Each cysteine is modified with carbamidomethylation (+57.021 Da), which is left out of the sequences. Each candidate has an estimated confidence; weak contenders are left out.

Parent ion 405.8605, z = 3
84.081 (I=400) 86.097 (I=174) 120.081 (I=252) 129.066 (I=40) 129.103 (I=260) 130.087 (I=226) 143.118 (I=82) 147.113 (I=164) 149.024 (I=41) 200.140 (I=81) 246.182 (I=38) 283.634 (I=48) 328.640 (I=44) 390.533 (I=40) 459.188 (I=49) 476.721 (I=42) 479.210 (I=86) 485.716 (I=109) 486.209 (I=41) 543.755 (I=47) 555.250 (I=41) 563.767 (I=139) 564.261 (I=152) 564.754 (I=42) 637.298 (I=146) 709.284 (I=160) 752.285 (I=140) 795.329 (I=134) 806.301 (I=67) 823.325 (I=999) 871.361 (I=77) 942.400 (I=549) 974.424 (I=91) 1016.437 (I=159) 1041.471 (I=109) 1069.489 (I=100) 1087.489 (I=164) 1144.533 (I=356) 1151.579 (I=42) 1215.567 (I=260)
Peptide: AGISLNDNFVK with a calcium ion in place of two protons (+37.947 Da); the site is not settled
ID confidence: probable
Protein match: Glyceraldehyde-3-phosphate dehydrogenase (BJF96_g223, A0A2J8EG89) | Position in protein: 299-309 | Precursor neutral mass: 1214.560 Da
Fragment assignments: {"y1 +K": 147.113, "y2 +V": 246.182, "y8": 974.424, "y10 +GI": 1144.533, "b2 +AG": 129.066, "b7": 709.284, "b8 +N": 823.325, "y1-H2O": 129.103, "y1-NH3": 130.087, "y10-H2O^2": 563.767, "y10-NH3^2": 564.261, "b8-NH3": 806.301, "a8": 795.329, "p": 1215.567, "imm(K-NH3)": 84.081, "imm(L/I)": 86.097, "imm(F)": 120.081}

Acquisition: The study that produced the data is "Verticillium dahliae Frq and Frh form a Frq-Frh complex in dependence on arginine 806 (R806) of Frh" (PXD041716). The sample material stems from Verticillium dahliae JR2. Recorded for this sample: strain: JR2; material: mycelium; medium: simulated xylem medium; time: 2 days; extract: GFP pull-down eluate. The digestion used trypsin. Measurements were performed with Q Exactive HF as the instrument. Fragment m/z values are singly charged equivalents where a charge could be assigned, and as recorded otherwise.